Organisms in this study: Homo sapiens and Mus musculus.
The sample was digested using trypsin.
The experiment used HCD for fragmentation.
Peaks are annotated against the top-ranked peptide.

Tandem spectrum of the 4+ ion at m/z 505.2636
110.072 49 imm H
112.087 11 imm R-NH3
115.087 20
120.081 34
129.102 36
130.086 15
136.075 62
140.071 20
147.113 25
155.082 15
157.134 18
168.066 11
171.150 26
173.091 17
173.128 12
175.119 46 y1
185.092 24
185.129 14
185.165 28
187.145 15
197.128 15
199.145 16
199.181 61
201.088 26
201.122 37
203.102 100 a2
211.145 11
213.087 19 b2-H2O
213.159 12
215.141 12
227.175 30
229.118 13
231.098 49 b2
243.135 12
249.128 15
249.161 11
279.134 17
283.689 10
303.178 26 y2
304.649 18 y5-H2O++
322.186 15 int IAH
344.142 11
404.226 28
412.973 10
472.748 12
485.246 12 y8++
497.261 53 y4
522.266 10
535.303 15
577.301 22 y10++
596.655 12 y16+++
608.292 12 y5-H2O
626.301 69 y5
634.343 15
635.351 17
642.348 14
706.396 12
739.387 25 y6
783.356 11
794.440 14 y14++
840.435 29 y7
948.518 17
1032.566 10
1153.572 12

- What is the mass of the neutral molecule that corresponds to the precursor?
  Using (m/z − 1.00728) × 4, the mass is 2017.025 Da.

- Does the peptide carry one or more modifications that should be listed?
  No, nothing to report.

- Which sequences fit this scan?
  TEAEIAHIALETLEGHQR, very strong, 99%

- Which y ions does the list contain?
  y1, y2, y4, y5, y6, y7, y8, y10, y14 and y16.

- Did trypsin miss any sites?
  There are none.